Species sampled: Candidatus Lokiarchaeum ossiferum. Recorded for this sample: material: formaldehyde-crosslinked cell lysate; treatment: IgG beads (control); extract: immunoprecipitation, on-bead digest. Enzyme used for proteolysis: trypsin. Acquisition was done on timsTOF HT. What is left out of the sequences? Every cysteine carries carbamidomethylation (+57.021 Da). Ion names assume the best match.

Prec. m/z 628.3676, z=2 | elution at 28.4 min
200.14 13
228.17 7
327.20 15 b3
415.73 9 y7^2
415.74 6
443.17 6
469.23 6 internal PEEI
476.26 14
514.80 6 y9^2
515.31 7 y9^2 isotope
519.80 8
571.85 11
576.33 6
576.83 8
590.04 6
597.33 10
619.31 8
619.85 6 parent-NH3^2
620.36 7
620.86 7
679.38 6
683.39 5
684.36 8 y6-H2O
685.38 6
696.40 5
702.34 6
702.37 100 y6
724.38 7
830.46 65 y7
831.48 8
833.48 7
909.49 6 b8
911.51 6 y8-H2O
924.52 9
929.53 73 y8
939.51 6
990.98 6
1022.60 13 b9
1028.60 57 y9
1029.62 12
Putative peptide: NIVVKPEEISK
Confidence in the match: 99%
Lower-ranked matches: n/a
Intensity explained: 65%; Protein match: Small ribosomal subunit protein eS4 (rps4e, A0ABY6HV52); Location: 150-160; Species: Candidatus Lokiarchaeum